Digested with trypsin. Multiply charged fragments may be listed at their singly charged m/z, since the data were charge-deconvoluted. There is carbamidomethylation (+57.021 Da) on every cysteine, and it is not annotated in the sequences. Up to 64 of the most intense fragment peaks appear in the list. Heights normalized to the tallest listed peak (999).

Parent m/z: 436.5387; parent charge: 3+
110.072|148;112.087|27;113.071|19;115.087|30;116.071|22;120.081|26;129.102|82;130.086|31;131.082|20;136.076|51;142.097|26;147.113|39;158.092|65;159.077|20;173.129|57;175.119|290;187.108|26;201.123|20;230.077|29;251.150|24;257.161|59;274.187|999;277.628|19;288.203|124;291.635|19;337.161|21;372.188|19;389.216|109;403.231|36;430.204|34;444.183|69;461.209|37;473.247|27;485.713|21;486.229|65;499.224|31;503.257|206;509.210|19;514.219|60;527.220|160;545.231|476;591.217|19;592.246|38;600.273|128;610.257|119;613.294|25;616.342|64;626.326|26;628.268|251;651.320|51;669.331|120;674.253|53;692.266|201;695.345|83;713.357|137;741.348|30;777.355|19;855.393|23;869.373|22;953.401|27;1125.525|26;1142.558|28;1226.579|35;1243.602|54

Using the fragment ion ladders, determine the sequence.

Neutral mass 1306.594 Da (precursor m/z 436.5387, 3+).

y fragments, read from the C-terminus, starting with one water and one proton (19.018):
y1 175.119: +156.101 = R
y2 274.187: +99.068 = V
y3 389.216: +115.029 = D
y4 503.257: +114.041 = N
y5 616.342: +113.085 = L/I
Between the last y ion and the whole peptide (MH+): 691.26 = an unresolved gap

We read the b series from the N-terminus, starting from a proton (1.007):
b2 159.077: +158.070 = a gap that fits A + S, or G + T (order open)
b4 430.204: +271.127 = a gap that fits D + R (order open)
b5 545.231: +115.027 = D
b6 692.266: +147.035 = M(+15.99)

Sequence with mass gaps: <158.070><271.127>DM(ox)LNDVR. Mass does not tell L from I, so L stands for either.

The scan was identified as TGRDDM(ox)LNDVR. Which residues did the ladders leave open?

- TG: calculated 158.069, observed 158.070
- RD: calculated 271.128, observed 271.127
The peptide's calculated mass is 1306.594 Da.

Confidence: firm, 99%
Annotated peaks:
175.119	y1
274.187	y2
389.216	y3
503.257	y4
616.342	y5
159.077	b2
158.092	b3 2+
430.204	b4
545.231	b5
692.266	b6
257.161	y2-NH3
372.188	y3-NH3
486.229	y4-NH3
1142.558	y10-CH4SO
527.220	b5-H2O
628.268	b6-CH4SO
674.253	b6-H2O
741.348	b7-CH4SO
855.393	b8-CH4SO
131.082	a2
230.077	int. ND
444.183	int. GRDD
112.087	Imm-R-NH3